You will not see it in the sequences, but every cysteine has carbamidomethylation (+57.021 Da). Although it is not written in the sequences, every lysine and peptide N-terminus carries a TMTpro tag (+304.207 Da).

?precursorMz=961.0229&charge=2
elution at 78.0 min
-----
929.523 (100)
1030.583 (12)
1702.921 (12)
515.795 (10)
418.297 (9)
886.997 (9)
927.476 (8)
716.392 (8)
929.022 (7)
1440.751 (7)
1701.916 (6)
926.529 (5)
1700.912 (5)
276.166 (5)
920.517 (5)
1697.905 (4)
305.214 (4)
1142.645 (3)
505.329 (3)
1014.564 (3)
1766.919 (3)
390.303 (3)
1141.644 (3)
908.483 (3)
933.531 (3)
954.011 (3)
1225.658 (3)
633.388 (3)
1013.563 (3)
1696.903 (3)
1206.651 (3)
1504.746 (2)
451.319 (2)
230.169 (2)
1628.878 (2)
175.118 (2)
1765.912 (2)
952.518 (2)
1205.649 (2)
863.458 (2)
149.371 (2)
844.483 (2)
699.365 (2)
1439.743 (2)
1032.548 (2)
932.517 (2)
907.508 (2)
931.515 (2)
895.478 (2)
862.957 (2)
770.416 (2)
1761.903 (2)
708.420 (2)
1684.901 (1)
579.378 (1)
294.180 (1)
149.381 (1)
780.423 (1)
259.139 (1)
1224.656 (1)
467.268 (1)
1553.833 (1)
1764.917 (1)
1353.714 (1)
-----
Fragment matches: 418.297 b1, 716.392 y6, 929.022 prec-CH4SO^2, 926.529 y8, 276.166 y2, 305.214 tag ion, 1142.645 b8-CH4SO isotope, 505.329 b2, 1014.564 y9 isotope, 390.303 a1, 1141.644 b8-CH4SO, 908.483 b5, 633.388 b3, 1013.563 y9, 1206.651 b8 isotope, 175.118 y1, 1205.649 b8, 844.483 b5-CH4SO, 699.365 y6-NH3, 1439.743 y13-CH4SO, 932.517 b6-CH4SO isotope, 931.515 b6-CH4SO, 780.423 b4, 259.139 y2-NH3, 1224.656 y11-CH4SO
Ranked matches: {"LSQM(ox)QSPIPLTETR": "99%"}
Molecular formula: C76[13C]7H142N20[15N]2O27S
Mass error: +0.1 ppm
Backbone bonds with an ion: 9 of 13
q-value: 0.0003
Protein: Cytoplasmic tRNA 2-thiolation protein 2 (CTU2, Q2VPK5)
Organism: Homo sapiens
Observed mass: 1920.031 Da

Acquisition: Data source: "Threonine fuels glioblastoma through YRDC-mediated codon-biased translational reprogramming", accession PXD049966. The sample was sourced from Homo sapiens. Protein digestion was performed with trypsin. These are HCD spectra acquired on Orbitrap Fusion Lumos.